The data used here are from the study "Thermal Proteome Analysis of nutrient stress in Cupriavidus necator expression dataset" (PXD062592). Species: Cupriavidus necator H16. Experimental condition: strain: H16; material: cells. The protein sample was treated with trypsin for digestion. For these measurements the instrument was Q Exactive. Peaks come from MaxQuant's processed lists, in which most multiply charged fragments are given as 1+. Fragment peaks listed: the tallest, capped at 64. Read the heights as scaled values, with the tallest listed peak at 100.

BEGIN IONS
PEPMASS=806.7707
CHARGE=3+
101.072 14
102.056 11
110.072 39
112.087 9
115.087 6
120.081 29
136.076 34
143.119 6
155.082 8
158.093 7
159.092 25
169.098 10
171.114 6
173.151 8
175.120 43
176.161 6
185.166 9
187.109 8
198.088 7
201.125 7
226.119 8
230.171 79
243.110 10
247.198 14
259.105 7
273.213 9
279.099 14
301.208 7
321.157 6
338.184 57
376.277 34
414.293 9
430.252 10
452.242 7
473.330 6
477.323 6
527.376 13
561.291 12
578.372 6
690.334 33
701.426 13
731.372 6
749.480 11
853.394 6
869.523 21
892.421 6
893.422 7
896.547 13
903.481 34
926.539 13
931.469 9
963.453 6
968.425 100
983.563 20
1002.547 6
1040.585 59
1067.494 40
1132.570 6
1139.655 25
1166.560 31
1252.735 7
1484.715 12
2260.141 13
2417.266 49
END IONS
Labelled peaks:
175.12: y(1) +R
701.43: y(7)
869.52: y(9) +PA
926.54: y(10) +G
983.56: y(11) +G
1040.59: y(12) +G
1139.66: y(13) +V
1252.74: y(14) +I
430.25: b(2) +[TMT6plex]-EA
561.29: b(3) +M
690.33: b(4) +E
853.39: b(5) +Y
968.43: b(6) +D
1067.49: b(7) +V
1166.56: b(8) +V
158.09: y(1)-NH3
143.12: int(GL-CO)
155.08: int(GP)
169.10: int(PA)
171.11: int(GL)
226.12: int(GPA)
279.10: int(YD)
102.06: E immonium
112.09: R-NH3 immonium
136.08: Y immonium
230.17: whole tag
Candidates:
1. [TMT6plex]-EAMEYDVVIVGGGPAGLATAIR 99%
Modifications: a TMT 6/10/11-plex tag on the N-terminus
Chemical formula: C104[13C]4H177N26[15N]O33S
Explained intensity: 54%
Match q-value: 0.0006
Species: Cupriavidus necator
Stretches of unproven order: E1-A2, P14-A15, G16-I21